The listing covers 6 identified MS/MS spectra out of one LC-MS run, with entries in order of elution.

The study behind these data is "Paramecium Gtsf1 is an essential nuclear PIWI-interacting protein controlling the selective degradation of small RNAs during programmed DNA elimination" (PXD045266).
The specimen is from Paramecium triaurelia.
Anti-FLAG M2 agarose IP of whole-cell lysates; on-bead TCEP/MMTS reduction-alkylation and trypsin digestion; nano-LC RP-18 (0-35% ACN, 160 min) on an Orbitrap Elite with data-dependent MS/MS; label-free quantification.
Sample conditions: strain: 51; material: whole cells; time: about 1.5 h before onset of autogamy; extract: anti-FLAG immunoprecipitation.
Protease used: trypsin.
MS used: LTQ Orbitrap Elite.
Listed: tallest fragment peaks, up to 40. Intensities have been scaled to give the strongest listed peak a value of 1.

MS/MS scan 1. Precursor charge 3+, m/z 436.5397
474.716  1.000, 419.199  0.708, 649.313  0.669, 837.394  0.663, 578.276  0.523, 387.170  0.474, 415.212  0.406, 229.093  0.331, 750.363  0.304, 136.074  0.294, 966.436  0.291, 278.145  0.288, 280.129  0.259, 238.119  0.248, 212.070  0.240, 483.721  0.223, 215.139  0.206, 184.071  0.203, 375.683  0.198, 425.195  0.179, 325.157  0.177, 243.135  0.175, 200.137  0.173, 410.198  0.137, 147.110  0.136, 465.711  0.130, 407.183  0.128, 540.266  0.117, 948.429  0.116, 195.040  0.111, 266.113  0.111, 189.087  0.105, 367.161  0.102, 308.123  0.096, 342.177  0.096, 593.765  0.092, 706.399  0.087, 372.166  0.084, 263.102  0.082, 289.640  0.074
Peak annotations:
y3: 415.212
y4: 578.276
y4^2+: 289.640
y5: 649.313
y5^2+: 325.157
y6: 750.363
y6^2+: 375.683
y7: 837.394
y7^2+: 419.199
y8: 966.436
y8^2+: 483.721
y9^2+: 540.266
b2: 229.093
b3: 342.177
y7-H2O^2+: 410.198
y8-H2O: 948.429
y8-H2O^2+: 474.716
internal-ST: 189.087
internal-LE-CO: 215.139
internal-LE: 243.135
internal-AYH: 372.166
Y immonium: 136.074
Putative peptide: NNLESTAYHMK (0.99)
Modifications: none
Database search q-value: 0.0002

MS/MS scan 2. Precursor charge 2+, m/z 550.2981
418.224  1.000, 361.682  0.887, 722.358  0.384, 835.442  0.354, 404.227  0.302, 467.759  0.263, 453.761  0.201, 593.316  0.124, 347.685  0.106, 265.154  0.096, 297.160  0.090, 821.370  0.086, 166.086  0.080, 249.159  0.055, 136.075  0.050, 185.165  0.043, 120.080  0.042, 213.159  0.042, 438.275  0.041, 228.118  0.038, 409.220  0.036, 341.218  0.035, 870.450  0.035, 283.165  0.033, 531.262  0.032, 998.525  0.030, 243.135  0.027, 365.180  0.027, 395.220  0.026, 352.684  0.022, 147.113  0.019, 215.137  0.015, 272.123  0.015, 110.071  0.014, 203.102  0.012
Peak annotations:
y1: 166.086
y2: 265.154
b2: 203.102
b5: 593.316
b5^2+: 297.160
b6: 722.358
b6^2+: 361.682
b7: 835.442
b7^2+: 418.224
b8^2+: 467.759
b7-H2O^2+: 409.220
internal-LV-CO: 185.165
internal-LV: 213.159
internal-EL-CO: 215.137
internal-EL: 243.135
H immonium: 110.071
F immonium: 120.080
Putative peptide: TTRPHELVF (0.99)
Modifications: none
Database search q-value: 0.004

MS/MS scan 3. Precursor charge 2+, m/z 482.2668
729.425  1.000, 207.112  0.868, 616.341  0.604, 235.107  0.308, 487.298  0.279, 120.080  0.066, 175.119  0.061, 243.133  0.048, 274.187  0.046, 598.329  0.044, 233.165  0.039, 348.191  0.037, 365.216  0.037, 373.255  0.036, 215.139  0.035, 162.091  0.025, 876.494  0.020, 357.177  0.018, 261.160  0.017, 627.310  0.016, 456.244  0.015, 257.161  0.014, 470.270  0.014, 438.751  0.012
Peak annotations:
y1: 175.119
y2: 274.187
y3: 373.255
y4: 487.298
y5: 616.341
y6: 729.425
y6^2+: 365.216
y7: 876.494
y7^2+: 438.751
b2: 235.107
b3: 348.191
y2-NH3: 257.161
y4-NH3: 470.270
y5-H2O: 598.329
a2: 207.112
internal-LE-CO: 215.139
internal-FL-CO: 233.165
internal-LE: 243.133
internal-FL: 261.160
internal-LEN: 357.177
internal-LENV: 456.244
F immonium: 120.080
Putative peptide: SFLENVVR (0.99)
Modifications: none
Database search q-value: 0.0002

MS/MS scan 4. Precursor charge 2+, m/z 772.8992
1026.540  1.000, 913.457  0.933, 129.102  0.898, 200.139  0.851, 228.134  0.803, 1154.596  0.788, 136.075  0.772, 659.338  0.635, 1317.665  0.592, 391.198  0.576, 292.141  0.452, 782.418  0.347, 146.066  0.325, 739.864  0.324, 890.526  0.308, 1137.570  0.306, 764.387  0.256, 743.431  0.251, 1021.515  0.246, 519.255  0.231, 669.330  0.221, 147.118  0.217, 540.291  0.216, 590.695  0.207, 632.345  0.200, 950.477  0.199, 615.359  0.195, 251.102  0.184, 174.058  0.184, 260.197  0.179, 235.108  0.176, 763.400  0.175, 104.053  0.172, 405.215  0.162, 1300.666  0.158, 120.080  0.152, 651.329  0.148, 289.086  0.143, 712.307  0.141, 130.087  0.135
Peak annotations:
y4: 540.291
y5: 669.330
y6: 782.418
y7: 913.457
y8: 1026.540
y9: 1154.596
y10: 1317.665
y10^2+: 659.338
b2: 228.134
b3: 391.198
b4: 519.255
b5: 632.345
y1-H2O: 129.102
y1-NH3: 130.087
y5-H2O: 651.329
y9-NH3: 1137.570
a2: 200.139
parent-NH3^2+: 764.387
internal-LYQ: 405.215
M immonium: 104.053
Y immonium: 136.075
Putative peptide: NLYQIMLEHQQK (0.99)
Modifications: none
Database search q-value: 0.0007

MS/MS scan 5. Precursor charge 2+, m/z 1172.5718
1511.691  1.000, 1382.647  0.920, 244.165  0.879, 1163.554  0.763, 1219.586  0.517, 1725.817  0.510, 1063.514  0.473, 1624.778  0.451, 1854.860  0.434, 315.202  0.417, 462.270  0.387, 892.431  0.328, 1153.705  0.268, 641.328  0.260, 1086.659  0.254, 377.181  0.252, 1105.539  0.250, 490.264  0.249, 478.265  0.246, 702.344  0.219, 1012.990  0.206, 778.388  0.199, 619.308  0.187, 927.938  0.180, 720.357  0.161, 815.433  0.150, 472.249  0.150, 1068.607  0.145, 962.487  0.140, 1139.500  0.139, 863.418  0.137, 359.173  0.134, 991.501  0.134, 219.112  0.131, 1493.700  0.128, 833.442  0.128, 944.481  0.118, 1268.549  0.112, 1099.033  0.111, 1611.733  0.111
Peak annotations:
y2: 244.165
y3: 315.202
y4: 478.265
y5: 641.328
y6: 778.388
y7: 892.431
y8: 991.501
y9: 1105.539
y10: 1219.586
y11: 1382.647
y12: 1511.691
y13: 1624.778
y14: 1725.817
y14^2+: 863.418
y15: 1854.860
y15^2+: 927.938
y17^2+: 1012.990
y18^2+: 1063.514
y19^2+: 1099.033
b2: 219.112
b4: 377.181
b5: 490.264
b6: 619.308
b7: 720.357
b8: 833.442
b9: 962.487
b4-H2O: 359.173
b7-H2O: 702.344
b8-H2O: 815.433
b9-H2O: 944.481
a5: 462.270
parent-H2O^2+: 1163.554
Putative peptide: FATGIETLEYNNVNHYYAPK (0.90)
Modifications: none
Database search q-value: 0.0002

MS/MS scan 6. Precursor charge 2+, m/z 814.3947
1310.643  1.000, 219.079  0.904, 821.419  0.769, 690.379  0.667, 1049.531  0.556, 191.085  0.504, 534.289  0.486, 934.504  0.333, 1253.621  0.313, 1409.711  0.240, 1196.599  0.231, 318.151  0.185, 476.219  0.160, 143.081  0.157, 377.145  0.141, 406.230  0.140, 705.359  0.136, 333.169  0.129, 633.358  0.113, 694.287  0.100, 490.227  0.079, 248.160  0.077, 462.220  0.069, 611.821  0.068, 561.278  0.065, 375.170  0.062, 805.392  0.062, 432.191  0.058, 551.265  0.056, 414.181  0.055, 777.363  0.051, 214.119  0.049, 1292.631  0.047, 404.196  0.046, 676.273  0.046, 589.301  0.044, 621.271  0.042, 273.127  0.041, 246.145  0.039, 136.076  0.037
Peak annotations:
y2: 248.160
y4: 406.230
y6: 534.289
y7: 633.358
y8: 690.379
y9: 821.419
y10: 934.504
y11: 1049.531
y12: 1196.599
y13: 1253.621
y14: 1310.643
y15: 1409.711
y15^2+: 705.359
b2: 219.079
b3: 318.151
b4: 375.170
b5: 432.191
b7: 694.287
y14-H2O: 1292.631
b5-H2O: 414.181
b7-H2O: 676.273
a2: 191.085
a5: 404.196
parent-H2O^2+: 805.392
internal-VGG: 214.119
internal-GGFD: 377.145
Putative peptide: SMVGGFDIMGVGASATK (0.99)
Modifications: none
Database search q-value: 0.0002